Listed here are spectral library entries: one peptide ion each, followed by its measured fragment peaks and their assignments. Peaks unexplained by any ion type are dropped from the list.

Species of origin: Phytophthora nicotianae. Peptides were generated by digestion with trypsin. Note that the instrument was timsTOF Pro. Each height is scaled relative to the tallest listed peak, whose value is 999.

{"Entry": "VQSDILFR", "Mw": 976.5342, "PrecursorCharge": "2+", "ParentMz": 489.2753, "peakList": [[750.417,999,"y6"],[861.452,213,"y7-NH3"],[878.477,199,"y7"],[548.358,117,"y4"],[663.388,114,"y5"],[860.476,79,"y7-H2O"],[439.740,14,"y7(2+)"],[322.187,11,"y2"]]}
ID confidence: very high, 99%

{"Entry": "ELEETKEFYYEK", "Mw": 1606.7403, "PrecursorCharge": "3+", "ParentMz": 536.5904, "peakList": [[1347.617,999,"y10-H2O"],[1365.626,752,"y10"],[602.286,337,"y4"],[439.223,199,"y3"],[841.393,187,"b7-H2O"],[1107.542,184,"y8"],[618.796,182,"y9(2+)"],[749.359,175,"y5"],[878.394,122,"y6"],[739.863,80,"y11(2+)"],[666.807,38,"b10(2+)"],[359.197,35,"internal ETK"],[731.313,33,"b11(2+)"],[1006.489,30,"b8"],[354.167,21,"b3-H2O"]]}
ID confidence: very high, 99%